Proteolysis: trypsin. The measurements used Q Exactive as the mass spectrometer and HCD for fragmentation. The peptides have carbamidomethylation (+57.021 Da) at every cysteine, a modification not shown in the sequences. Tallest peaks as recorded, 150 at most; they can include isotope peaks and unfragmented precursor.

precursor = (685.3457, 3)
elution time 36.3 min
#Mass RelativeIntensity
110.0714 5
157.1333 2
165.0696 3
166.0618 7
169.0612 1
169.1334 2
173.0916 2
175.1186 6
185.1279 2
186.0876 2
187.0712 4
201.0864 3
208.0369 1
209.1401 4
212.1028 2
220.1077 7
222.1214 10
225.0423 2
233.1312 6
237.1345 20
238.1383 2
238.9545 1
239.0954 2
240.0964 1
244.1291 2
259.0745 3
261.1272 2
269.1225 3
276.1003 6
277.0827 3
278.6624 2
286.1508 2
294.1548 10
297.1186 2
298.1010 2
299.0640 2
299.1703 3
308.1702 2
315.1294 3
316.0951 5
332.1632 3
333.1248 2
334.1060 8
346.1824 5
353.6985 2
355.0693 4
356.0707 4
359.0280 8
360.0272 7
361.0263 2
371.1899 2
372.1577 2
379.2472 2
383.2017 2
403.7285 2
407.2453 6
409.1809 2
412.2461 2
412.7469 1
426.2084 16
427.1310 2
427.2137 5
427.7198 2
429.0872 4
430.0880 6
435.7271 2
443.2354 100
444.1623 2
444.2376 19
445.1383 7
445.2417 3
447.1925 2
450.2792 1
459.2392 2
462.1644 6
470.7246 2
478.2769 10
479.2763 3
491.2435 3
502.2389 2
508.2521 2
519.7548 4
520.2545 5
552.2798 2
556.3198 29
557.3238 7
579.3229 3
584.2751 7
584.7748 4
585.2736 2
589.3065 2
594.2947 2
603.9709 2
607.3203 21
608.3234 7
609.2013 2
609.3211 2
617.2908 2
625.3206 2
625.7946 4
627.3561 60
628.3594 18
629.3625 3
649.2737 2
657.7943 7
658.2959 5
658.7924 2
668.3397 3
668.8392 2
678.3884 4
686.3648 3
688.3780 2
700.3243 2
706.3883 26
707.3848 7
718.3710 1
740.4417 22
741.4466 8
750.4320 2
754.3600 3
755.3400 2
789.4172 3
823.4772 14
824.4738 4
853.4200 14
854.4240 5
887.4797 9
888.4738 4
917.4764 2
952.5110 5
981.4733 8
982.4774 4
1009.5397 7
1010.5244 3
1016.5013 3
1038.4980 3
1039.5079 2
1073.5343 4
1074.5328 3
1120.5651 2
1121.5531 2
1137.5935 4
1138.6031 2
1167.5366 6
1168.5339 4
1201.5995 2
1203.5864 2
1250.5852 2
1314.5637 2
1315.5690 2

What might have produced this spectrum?
VHGLAEVM[+15.9949]QGEM[+15.9949]IALPGNR (almost certain, 99%)

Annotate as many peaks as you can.
175.1186 is y1; 346.1824 is y3; 443.2354 is y4; 222.1214 is y4^2; 556.3198 is y5; 278.6624 is y5^2; 627.3561 is y6; 740.4417 is y7; 887.4797 is y8; 1073.5343 is y10; 1201.5995 is y11; 237.1345 is b2; 294.1548 is b3; 407.2453 is b4; 478.2769 is b5; 607.3203 is b6; 706.3883 is b7; 353.6985 is b7^2; 853.4200 is b8; 981.4733 is b9; 491.2435 is b9^2; 1038.4980 is b10; 519.7548 is b10^2; 1167.5366 is b11; 584.2751 is b11^2; 1314.5637 is b12; 657.7943 is b12^2; 426.2084 is y4-17; 823.4772 is y8-64; 435.7271 is y8-17^2; 1009.5397 is y10-64; 1137.5935 is y11-64; 589.3065 is b6-18; 688.3780 is b7-18; 917.4764 is b9-64; 1250.5852 is b12-64; 649.2737 is b12-17^2; 209.1401 is a2; 379.2472 is a4; 450.2792 is a5; 579.3229 is a6; 678.3884 is a7; 157.1333 is int. LA-28; 169.0612 is int. GE-18; 173.0916 is int. AE-28; 185.1279 is int. LA; 186.0876 is int. QG; 187.0712 is int. GE; 201.0864 is int. AE; 233.1312 is int. M[+15.9949]I-28; 259.0745 is int. EM[+15.9949]-18; 261.1272 is int. M[+15.9949]I; 269.1225 is int. PGN; 276.1003 is int. M[+15.9949]Q; 277.0827 is int. EM[+15.9949]; 297.1186 is int. QGE-18; 308.1702 is int. HGL; 315.1294 is int. QGE; 316.0951 is int. GEM[+15.9949]-18; 332.1632 is int. M[+15.9949]IA; 333.1248 is int. M[+15.9949]QG; 334.1060 is int. GEM[+15.9949]; 371.1899 is int. GLAE; 447.1925 is int. AEVM[+15.9949]; 462.1644 is int. M[+15.9949]QGE; 110.0714 is imm. H; 238.1383 is b2 isotope; 427.2137 is y4-17 isotope; 444.2376 is y4 isotope; 445.2417 is y4 2nd isotope; 479.2763 is b5 isotope; 520.2545 is b10^2 isotope; 557.3238 is y5 isotope; 584.7748 is b11^2 isotope; 585.2736 is b11^2 2nd isotope; 608.3234 is b6 isotope; 609.3211 is b6 2nd isotope; 628.3594 is y6 isotope; 629.3625 is y6 2nd isotope; 658.2959 is b12^2 isotope; 658.7924 is b12^2 2nd isotope; 741.4466 is y7 isotope; 824.4738 is y8-64 isotope; 854.4240 is b8 isotope; 982.4774 is b9 isotope; 1039.5079 is b10 isotope; 1074.5328 is y10 isotope; 1138.6031 is y11-64 isotope; 1168.5339 is b11 isotope; 1315.5690 is b12 isotope

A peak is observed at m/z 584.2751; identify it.
That's b11^2 at m/z 584.2751, in other words the first 11 residues (VHGLAEVMQGE), charge 2+.

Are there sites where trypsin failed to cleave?
Count: 0.